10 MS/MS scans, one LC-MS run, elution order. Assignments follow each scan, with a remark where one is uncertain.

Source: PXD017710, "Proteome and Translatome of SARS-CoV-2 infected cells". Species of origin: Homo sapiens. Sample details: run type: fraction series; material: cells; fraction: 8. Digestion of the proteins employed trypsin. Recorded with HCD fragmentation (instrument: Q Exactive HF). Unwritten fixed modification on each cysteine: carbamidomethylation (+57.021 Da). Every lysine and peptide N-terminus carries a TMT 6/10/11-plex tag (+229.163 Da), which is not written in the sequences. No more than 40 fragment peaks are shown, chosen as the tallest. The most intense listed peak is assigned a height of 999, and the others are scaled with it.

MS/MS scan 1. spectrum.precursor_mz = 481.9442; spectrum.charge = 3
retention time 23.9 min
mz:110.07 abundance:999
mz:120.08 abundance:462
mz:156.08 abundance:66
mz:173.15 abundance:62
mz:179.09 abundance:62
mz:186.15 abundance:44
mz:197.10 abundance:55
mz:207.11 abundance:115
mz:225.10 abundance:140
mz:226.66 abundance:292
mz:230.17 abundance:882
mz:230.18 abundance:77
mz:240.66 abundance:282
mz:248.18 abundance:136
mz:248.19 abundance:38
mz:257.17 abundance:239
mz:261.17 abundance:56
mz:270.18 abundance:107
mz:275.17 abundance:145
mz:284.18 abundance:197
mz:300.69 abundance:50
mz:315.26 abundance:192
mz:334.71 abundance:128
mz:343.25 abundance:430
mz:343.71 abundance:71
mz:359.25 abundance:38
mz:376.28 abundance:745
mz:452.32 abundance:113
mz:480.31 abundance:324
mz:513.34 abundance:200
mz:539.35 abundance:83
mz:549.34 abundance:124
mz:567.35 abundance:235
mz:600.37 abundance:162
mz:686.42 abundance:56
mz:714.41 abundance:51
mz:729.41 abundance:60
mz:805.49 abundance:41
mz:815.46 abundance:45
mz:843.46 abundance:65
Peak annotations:
  110.07 imm(H)
  120.08 imm(F)
  197.10 internal HS-CO
  225.10 internal HS
  230.17 whole tag
  240.66 b(2) 2+
  257.17 y(2) 2+
  275.17 b(3)-H2O 2+
  284.18 b(3) 2+
  300.69 y(3) 2+
  315.26 a(1)
  343.25 b(1)
  359.25 y(1)-NH3
  376.28 y(1)
  452.32 a(2)
  480.31 b(2)
  513.34 y(2)
  539.35 a(3)
  549.34 b(3)-H2O
  567.35 b(3)
  600.37 y(3)
  686.42 a(4)
  714.41 b(4)
  729.41 y(4)
  815.46 a(5)
  843.46 b(5)
Match: LHSFESHK via the M+1 peak (prob. 99%)
Molecular formula: C60[13C]8H105N15[15N]2O17 | Matched intensity: 83% | From protein: Histone-binding protein RBBP4 (RBBP4, Q09028)

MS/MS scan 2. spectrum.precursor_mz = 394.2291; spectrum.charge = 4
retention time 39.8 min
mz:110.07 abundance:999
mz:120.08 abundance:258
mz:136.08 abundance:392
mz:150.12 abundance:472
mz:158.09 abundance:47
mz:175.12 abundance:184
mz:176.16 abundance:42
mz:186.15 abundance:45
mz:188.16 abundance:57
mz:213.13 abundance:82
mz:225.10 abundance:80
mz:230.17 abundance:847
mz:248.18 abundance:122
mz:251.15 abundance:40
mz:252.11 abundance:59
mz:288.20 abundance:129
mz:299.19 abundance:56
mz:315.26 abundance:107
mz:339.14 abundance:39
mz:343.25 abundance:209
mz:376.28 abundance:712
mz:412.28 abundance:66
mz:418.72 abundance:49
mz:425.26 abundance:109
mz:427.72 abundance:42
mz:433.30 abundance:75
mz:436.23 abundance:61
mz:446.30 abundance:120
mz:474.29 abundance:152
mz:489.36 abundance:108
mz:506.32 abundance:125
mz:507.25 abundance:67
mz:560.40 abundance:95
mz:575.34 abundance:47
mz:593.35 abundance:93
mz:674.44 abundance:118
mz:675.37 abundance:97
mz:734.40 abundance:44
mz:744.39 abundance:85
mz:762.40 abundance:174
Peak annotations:
  110.07 imm(H)
  120.08 imm(F)
  225.10 internal SH
  230.17 whole tag
  252.11 internal HN
  339.14 internal NSH
  376.28 y(1)
  446.30 a(2)
  474.29 b(2)
  489.36 y(2)
  507.25 b(7) 2+
  560.40 y(3)
  674.44 y(4)
  675.37 b(4)
  734.40 a(5)
  744.39 b(5)-H2O
  762.40 b(5)
Match: PFSNSHNALK via the M+1 peak (prob. 99%)
Molecular formula: C65[13C]8H115N17[15N]2O19 | Matched intensity: 60% | From protein: Creatine kinase B-type (CKB, P12277)

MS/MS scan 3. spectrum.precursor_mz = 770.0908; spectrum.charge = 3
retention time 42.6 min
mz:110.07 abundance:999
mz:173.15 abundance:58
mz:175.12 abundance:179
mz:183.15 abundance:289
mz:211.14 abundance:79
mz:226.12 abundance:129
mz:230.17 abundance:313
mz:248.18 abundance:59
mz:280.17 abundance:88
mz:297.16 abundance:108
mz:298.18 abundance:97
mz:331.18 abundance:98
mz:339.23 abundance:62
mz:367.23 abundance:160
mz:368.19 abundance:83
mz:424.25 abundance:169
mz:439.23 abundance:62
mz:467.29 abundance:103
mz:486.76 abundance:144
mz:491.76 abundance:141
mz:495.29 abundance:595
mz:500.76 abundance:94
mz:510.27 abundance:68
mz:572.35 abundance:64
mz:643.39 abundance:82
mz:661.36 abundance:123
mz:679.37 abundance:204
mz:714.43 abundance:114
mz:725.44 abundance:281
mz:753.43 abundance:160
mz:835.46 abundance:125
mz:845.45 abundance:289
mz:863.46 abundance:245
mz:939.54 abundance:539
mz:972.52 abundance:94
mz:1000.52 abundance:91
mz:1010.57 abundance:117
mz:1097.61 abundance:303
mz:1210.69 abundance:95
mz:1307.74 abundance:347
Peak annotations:
  110.07 imm(H)
  175.12 y(1)
  183.15 internal PI-CO
  211.14 internal PI
  226.12 internal PQ
  230.17 whole tag
  280.17 internal PIS-H2O
  297.16 internal APQ
  298.18 internal PIS
  331.18 b(5)-H2O 2+
  339.23 a(1)
  367.23 b(1)
  368.19 internal APQA
  424.25 b(2)
  439.23 internal PQAAA
  467.29 a(3)
  491.76 b(8)-H2O 2+
  495.29 b(3)
  500.76 b(8) 2+
  510.27 internal PQAAAA
  572.35 y(6)
  643.39 y(7)
  661.36 b(5)-H2O
  679.37 b(5)
  714.43 y(8)
  835.46 a(7)
  845.45 b(7)-H2O
  863.46 b(7)
  939.54 y(10)
  972.52 a(8)
  1000.52 b(8)
  1010.57 y(11)
  1097.61 y(12)
  1210.69 y(13)
  1307.74 y(14)
Match: HGAPSPSHPISAPQAAAAAALR via the M+1 peak (prob. 99%)
Molecular formula: C98[13C]4H164N31[15N]O29 | Matched intensity: 91% | From protein: Nuclear pore complex protein Nup214 (NUP214, P35658)

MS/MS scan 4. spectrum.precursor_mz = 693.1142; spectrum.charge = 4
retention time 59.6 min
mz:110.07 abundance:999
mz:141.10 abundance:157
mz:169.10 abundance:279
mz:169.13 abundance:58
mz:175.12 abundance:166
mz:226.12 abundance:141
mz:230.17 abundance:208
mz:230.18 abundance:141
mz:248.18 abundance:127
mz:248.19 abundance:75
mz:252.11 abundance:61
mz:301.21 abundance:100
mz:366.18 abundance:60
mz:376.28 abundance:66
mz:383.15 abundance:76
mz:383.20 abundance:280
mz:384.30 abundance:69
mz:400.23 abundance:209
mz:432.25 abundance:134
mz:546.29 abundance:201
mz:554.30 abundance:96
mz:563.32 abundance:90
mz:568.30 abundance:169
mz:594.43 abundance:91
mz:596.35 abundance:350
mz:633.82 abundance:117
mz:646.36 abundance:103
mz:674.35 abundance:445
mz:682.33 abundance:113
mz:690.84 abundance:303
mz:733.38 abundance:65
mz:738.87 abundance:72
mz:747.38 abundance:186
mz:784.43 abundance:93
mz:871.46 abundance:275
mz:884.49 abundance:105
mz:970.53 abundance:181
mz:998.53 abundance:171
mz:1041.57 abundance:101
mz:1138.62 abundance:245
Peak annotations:
  110.07 imm(H)
  141.10 internal PA-CO
  169.10 internal PA
  175.12 y(1)
  226.12 internal QP
  230.17 whole tag
  252.11 internal NH
  301.21 b(1)
  383.15 internal NHM
  383.20 y(3)-NH3
  400.23 y(3)
  432.25 b(2)
  546.29 b(3)
  568.30 b(8) 2+
  596.35 y(5)
  633.82 b(9) 2+
  646.36 a(4)
  674.35 b(4)
  682.33 b(10)-NH3 2+
  690.84 b(10) 2+
  738.87 b(11)-NH3 2+
  747.38 b(11) 2+
  784.43 y(7)
  871.46 y(8)
  884.49 b(6)
  970.53 y(9)
  998.53 b(7)
  1041.57 y(10)
  1138.62 y(11)
Match: AMNQPLNHMNLHPAVSSTPVPQR via the M+1 peak (prob. 99%)
Molecular formula: C116[13C]4H195N36[15N]O34S2 | Matched intensity: 87% | From protein: WW domain-containing transcription regulator protein 1 (WWTR1, Q9GZV5)

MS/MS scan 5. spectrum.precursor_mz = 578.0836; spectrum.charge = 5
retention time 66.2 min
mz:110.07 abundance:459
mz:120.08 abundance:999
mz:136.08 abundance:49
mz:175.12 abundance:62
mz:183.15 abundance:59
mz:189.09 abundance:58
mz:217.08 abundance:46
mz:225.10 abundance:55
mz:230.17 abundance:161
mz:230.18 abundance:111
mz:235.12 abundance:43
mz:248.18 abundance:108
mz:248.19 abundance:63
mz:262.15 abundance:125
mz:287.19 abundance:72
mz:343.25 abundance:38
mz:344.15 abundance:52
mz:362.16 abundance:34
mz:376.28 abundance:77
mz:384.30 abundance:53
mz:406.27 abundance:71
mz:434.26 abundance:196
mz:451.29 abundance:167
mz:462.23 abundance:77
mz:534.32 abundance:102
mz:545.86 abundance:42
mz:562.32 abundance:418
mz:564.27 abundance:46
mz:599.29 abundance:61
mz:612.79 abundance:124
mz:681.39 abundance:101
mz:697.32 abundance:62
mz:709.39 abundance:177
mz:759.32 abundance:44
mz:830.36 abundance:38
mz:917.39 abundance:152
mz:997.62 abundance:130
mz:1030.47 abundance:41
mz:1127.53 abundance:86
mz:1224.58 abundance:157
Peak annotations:
  110.07 imm(H)
  120.08 imm(F)
  175.12 y(1)
  189.09 internal SE-CO
  217.08 internal SE
  225.10 internal SH
  230.17 whole tag
  235.12 internal HP
  262.15 y(2)
  287.19 b(1)
  344.15 internal SHH-H2O
  362.16 internal SHH
  406.27 a(2)
  434.26 b(2)
  462.23 y(4)
  534.32 a(3)
  562.32 b(3)
  564.27 y(10) 2+
  599.29 y(5)
  612.79 y(11) 2+
  681.39 a(4)
  709.39 b(4)
  759.32 y(6)
  830.36 y(7)
  917.39 y(8)
  1030.47 y(9)
  1127.53 y(10)
  1224.58 y(11)
Match: GFQFFSEQVSHHPPISACHAESR via the M+2 peak (prob. 99%)
Molecular formula: C125[13C]4H187N36[15N]O37S | Matched intensity: 81% | From protein: Oxysterol-binding protein-related protein 3 (OSBPL3, Q9H4L5)

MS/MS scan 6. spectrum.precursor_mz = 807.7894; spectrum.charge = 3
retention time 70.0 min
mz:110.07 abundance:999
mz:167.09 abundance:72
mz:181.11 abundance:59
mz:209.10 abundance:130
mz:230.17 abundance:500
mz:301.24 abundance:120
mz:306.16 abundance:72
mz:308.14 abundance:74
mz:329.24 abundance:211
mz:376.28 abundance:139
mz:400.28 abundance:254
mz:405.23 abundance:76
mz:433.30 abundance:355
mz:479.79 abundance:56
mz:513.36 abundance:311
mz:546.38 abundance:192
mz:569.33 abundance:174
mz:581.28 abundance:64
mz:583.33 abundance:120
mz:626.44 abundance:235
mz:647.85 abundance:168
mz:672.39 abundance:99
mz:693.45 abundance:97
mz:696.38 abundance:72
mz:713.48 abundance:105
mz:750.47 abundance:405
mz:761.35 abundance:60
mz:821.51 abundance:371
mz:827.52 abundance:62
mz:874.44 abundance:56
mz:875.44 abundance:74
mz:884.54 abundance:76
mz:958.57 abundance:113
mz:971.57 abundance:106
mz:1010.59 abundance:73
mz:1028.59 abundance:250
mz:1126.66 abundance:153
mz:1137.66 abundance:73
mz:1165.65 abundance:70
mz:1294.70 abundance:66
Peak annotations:
  110.07 imm(H)
  181.11 internal AH-CO
  209.10 internal AH
  230.17 whole tag
  301.24 a(1)
  306.16 internal PAH
  329.24 b(1)
  376.28 y(1)
  400.28 b(2)
  433.30 y(2)
  479.79 y(7) 2+
  513.36 b(3)
  546.38 y(3)
  581.28 internal PAHAGF
  583.33 b(11) 2+
  626.44 b(4)
  647.85 b(12) 2+
  693.45 y(4)
  696.38 b(13) 2+
  713.48 b(5)
  750.47 y(5)
  821.51 y(6)
  827.52 b(7)
  884.54 b(8)
  958.57 y(7)
  971.57 b(9)
  1010.59 b(10)-H2O
  1028.59 b(10)
  1126.66 y(9)
  1137.66 a(11)
  1165.65 b(11)
  1294.70 b(12)
Match: VALLSGGGSGHEPAHAGFIGK via the M+1 peak (prob. 99%)
Molecular formula: C103[13C]8H176N28[15N]2O30 | Matched intensity: 90% | From protein: Triokinase/FMN cyclase (TKFC, Q3LXA3)

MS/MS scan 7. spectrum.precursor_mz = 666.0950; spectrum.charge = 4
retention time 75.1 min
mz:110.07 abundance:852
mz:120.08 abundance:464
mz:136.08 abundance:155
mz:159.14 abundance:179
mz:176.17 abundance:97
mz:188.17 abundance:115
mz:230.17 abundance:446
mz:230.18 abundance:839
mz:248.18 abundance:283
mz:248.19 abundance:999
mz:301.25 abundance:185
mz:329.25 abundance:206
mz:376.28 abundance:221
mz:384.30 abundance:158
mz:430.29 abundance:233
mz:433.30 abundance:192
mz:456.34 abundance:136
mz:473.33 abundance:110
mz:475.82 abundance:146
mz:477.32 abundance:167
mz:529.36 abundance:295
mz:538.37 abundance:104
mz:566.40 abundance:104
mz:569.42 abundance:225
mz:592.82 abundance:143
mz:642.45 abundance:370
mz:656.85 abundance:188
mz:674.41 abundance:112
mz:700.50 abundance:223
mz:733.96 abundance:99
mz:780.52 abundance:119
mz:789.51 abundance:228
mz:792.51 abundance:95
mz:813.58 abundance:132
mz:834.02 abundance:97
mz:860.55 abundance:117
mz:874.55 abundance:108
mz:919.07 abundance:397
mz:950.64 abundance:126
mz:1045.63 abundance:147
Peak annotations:
  110.07 imm(H)
  120.08 imm(F)
  136.08 imm(Y)
  230.17 whole tag
  376.28 y(1)
  433.30 y(2)
  592.82 b(9) 2+
  656.85 b(10) 2+
  674.41 b(4)
Match: FSPIHSTGQQFIYSGCSTGK via the M+1 peak (prob. 80%); or another sequence or form (prob. 20%)

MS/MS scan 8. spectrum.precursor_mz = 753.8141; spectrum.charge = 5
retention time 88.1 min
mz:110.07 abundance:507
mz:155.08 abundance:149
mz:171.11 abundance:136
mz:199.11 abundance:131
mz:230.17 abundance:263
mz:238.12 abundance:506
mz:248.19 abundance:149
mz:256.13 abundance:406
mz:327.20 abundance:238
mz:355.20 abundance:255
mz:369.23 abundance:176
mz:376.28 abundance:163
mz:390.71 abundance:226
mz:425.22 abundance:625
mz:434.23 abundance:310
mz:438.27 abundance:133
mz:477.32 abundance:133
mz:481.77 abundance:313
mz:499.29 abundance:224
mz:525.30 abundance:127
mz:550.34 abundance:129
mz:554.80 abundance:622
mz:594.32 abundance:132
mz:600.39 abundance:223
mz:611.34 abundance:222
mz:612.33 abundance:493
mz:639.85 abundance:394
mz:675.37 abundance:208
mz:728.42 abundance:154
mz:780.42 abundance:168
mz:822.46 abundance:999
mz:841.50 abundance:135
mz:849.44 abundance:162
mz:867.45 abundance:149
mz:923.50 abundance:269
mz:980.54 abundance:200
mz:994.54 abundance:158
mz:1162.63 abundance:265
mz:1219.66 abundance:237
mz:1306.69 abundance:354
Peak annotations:
  110.07 imm(H)
  155.08 internal PG
  171.11 internal LG
  199.11 internal TP
  230.17 whole tag
  238.12 internal SPA-H2O
  256.13 internal SPA
  355.20 b(5) 2+
  390.71 b(6) 2+
  425.22 b(7)-H2O 2+
  434.23 b(7) 2+
  438.27 b(2)
  481.77 b(8)-H2O 2+
  525.30 b(3)
  554.80 b(9) 2+
  594.32 b(4)-H2O
  611.34 b(10) 2+
  612.33 b(4)
  639.85 b(11) 2+
  675.37 b(12) 2+
  780.42 b(6)
  822.46 y(7)
  849.44 b(7)-H2O
  867.45 b(7)
  923.50 y(8)
  980.54 b(8)
  994.54 y(9)
  1162.63 y(11)
  1219.66 y(12)
  1306.69 y(13)
Match: AHSSPASLQLGAVSPGTLTPTGVVSGPAATPTAQHLR via the M+1 peak (prob. 90%)
Molecular formula: C161[13C]4H272N47[15N]O52 | Matched intensity: 84% | From protein: Transcriptional coactivator YAP1 (YAP1, P46937)

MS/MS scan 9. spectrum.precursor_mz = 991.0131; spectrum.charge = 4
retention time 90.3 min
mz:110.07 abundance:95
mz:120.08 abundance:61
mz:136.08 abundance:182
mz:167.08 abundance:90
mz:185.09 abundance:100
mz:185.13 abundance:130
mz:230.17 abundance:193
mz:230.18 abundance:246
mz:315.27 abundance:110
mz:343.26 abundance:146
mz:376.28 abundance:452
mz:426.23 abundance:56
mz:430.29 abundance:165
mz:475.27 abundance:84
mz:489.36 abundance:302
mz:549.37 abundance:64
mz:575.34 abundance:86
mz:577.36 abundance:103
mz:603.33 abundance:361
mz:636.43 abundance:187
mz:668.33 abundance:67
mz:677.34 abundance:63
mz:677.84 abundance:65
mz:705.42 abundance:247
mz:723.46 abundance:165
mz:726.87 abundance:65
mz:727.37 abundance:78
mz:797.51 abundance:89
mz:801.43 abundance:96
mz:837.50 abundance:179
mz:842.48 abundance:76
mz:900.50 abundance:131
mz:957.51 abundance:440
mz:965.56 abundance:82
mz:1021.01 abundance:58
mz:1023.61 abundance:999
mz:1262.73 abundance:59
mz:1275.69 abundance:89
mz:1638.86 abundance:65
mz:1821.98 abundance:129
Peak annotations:
  110.07 imm(H)
  120.08 imm(F)
  136.08 imm(Y)
  230.17 whole tag
  376.28 y(1)
  426.23 internal QPTV
  475.27 b(3)
  489.36 y(2)
  575.34 a(4)
  603.33 b(4)
  636.43 y(3)
  723.46 y(4)
  801.43 b(6)
  837.50 y(5)
  900.50 b(7)
  965.56 y(6)
  1021.01 b(18) 2+
  1262.73 y(9)
  1638.86 y(13)-H2O
Match: ASSQPTVSGNTSLTTNHQYVSSGYPSLQNSFIK via the M+2 peak (prob. 90%)
Molecular formula: C167[13C]8H274N44[15N]2O58 | Matched intensity: 45% | From protein: Protein transport protein Sec24A (SEC24A, O95486)

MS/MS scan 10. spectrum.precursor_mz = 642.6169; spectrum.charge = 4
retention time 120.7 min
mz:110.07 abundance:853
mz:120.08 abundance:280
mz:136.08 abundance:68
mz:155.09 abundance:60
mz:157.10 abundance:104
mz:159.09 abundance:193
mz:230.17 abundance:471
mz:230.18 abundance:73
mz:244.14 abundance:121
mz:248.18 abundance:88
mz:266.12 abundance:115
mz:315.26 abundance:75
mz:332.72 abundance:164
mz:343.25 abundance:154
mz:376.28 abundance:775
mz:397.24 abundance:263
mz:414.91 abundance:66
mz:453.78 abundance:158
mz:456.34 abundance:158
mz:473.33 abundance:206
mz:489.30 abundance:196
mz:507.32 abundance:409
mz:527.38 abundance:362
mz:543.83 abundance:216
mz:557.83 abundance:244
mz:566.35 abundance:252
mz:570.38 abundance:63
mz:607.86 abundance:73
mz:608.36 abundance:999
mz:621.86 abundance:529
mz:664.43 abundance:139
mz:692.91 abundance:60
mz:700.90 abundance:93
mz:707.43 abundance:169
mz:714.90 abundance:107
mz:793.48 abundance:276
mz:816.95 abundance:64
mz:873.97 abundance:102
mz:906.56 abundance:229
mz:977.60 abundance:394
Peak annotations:
  110.07 imm(H)
  120.08 imm(F)
  159.09 imm(W)
  230.17 whole tag
  266.12 internal HQ
  315.26 a(1)
  332.72 b(4) 2+
  343.25 b(1)
  376.28 y(1)
  397.24 b(5) 2+
  414.91 b(9) 3+
  453.78 b(6) 2+
  456.34 b(2)
  489.30 b(7) 2+
  507.32 y(2)
  527.38 b(3)
  557.83 b(8) 2+
  608.36 y(3)
  621.86 b(9) 2+
  664.43 b(4)
  707.43 y(4)
  714.90 b(10) 2+
  793.48 b(5)
  816.95 b(12) 2+
  873.97 b(13) 2+
  906.56 b(6)
  977.60 b(7)
Match: IIAHELAHQWFGNLVTMK via the M+1 peak (prob. 99%)
Molecular formula: C114[13C]8H190N28[15N]2O28S | Matched intensity: 84% | From protein: Leucyl-cystinyl aminopeptidase (LNPEP, Q9UIQ6)